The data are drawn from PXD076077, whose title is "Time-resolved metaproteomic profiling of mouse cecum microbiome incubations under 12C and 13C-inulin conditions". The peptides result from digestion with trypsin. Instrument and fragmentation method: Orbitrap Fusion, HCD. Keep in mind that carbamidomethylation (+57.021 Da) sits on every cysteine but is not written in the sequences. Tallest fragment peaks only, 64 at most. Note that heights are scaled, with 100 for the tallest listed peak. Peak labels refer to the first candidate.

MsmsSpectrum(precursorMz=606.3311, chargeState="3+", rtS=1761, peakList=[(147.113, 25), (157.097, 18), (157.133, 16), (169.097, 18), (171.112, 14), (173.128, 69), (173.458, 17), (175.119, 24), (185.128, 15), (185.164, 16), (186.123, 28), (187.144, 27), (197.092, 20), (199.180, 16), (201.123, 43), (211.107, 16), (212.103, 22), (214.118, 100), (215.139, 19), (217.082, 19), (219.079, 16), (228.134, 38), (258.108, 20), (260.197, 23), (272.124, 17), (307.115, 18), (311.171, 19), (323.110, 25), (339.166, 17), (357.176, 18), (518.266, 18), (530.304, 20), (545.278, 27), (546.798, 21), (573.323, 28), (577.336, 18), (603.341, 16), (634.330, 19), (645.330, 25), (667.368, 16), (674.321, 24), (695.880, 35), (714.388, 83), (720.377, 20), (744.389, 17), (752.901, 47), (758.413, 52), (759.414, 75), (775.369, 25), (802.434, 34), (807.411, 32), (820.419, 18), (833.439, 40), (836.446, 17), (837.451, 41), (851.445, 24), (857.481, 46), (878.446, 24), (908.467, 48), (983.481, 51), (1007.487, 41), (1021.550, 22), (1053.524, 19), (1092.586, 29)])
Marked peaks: 214.118 b2, 714.388 y8, 908.467 y10, 752.901 y17++, 833.439 y9-H2O, 228.134 int(VGA), 695.880 y16++, 802.434 y18++, 1092.586 y12, 186.123 a2, 851.445 y9, 175.119 y1, 1021.550 y11, 546.798 y12++, 197.092 b2-NH3, 518.266 y6, 744.389 y17-NH3++, 667.368 y15++, 603.341 y13++
Ranking:
1) VNVNGGAIALGHPVGASGAR 99%
Chemical formula: C77H129N27O24; Monoisotopic mass: 1815.9704 Da; Intensity explained: 36%; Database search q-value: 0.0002; Precursor neutral mass: 1815.971 Da; Order taken from the database: V1-N2, G6-A7, P13-V14, G15-A19